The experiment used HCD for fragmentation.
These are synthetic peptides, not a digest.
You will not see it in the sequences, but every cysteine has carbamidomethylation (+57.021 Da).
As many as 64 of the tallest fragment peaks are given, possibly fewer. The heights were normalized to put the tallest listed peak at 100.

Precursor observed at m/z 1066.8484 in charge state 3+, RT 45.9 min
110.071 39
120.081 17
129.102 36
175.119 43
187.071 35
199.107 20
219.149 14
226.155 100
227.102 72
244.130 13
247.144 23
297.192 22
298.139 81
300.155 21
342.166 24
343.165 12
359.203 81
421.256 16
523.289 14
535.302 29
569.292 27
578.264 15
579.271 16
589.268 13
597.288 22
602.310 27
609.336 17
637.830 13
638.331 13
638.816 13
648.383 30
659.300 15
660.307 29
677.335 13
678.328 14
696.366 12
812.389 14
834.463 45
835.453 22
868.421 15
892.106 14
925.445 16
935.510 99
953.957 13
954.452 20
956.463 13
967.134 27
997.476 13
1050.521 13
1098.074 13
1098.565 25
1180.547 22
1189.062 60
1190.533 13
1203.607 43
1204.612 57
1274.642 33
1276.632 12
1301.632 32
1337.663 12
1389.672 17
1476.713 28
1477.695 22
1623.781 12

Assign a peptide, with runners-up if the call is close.
1) EGLPEAPKPSQASGPEFSDAHMTWLNFVR (confidence 0.99)

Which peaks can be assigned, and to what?
* 110.071 = Imm-H
* 120.081 = Imm-F
* 175.119 = y1
* 187.071 = b2
* 199.107 = int(PE-CO)
* 219.149 = int(FV-CO)
* 226.155 = int(PK)
* 227.102 = int(PE)
* 247.144 = int(FV)
* 297.192 = int(APK)
* 298.139 = int(PEA)
* 300.155 = b3
* 421.256 = y3
* 523.289 = int(PEAPK)
* 535.302 = y4
* 569.292 = a6
* 579.271 = b6-H2O
* 597.288 = b6
* 602.310 = y9^2
* 609.336 = int(PKPSQA)
* 637.830 = y10^2
* 638.331 = y10^2+i
* 648.383 = y5
* 812.389 = y13^2
* 834.463 = y6
* 925.445 = y15^2
* 935.510 = y7
* 953.957 = y16^2
* 954.452 = y16^2+i
* 967.134 = y26^3
* 997.476 = y17^2
* 1180.547 = y21-NH3^2
* 1189.062 = y21^2
* 1203.607 = y9
* 1204.612 = y9+i
* 1274.642 = y10
* 1301.632 = y23^2
* 1389.672 = y11
* 1476.713 = y12
* 1623.781 = y13